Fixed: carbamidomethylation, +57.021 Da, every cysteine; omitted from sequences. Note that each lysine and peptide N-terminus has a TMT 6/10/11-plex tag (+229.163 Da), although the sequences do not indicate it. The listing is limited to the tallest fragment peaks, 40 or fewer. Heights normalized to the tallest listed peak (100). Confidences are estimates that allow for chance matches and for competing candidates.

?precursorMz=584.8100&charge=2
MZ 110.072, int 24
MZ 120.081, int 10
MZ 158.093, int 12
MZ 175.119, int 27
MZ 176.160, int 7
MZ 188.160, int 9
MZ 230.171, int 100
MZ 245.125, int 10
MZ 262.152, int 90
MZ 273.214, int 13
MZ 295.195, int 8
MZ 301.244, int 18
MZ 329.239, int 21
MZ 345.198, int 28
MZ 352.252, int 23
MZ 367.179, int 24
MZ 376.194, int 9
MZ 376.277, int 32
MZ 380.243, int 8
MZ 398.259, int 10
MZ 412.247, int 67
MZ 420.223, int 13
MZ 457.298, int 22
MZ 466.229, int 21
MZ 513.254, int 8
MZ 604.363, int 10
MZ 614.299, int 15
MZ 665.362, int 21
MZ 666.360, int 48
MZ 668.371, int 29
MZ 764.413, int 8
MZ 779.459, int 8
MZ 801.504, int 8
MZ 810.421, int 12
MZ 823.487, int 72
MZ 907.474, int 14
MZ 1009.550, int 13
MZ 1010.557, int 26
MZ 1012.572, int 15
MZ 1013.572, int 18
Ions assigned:
mz,ion
230.17,tag ion
262.15,y2
175.12,y1
457.30,b2
329.24,b1
301.24,a1
907.47,b6
158.09,y1-NH3
604.36,b3
120.08,imm(F)
245.13,y2-NH3
Best match: VQFSTDSR (prob. 0.90)
Modifications: only the fixed ones | Chemical formula: C47[13C]4H82N13[15N]O17 | Mass error: -2.8 ppm | Bonds covered: 5 of 7 | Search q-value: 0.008 | Protein: Protein unc-45 homolog B (Unc45b, Q8CGY6) | Organism: Mus musculus | Residues the ladder does not order: S4-D6

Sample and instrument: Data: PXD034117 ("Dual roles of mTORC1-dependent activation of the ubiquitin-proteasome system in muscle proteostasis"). Source organism: Mus musculus. Experimental condition: material: skeletal muscle. Enzyme used for proteolysis: trypsin. Tandem mass spectra were obtained on Q Exactive HF.